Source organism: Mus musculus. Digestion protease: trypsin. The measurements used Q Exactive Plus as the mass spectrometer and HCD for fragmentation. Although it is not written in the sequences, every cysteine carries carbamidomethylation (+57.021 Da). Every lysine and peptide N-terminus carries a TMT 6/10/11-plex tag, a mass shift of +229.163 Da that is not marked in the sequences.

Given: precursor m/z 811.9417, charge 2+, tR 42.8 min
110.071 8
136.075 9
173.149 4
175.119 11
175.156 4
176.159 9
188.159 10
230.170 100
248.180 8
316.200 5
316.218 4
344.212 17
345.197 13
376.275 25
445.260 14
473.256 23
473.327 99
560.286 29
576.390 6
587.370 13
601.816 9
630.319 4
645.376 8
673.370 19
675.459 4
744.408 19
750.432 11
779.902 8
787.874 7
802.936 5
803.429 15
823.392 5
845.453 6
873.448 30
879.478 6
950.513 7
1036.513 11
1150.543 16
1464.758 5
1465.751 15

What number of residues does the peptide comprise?
Residues: 10.

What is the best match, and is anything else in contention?
NESLAQ(+0.98)YNPK
Reliability: near certain, 99%
Runners-up: none in contention

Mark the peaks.
376.275	y1
473.327	y2
587.370	y3
750.432	y4
879.478	y5
950.513	y6
344.212	b1
473.256	b2
560.286	b3
673.370	b4
744.408	b5
873.448	b6
1036.513	b7
316.218	a1
445.260	a2
645.376	a4
845.453	a6
802.936	p-H2O++
803.429	p-NH3++
136.075	Y immonium
230.170	cleaved tag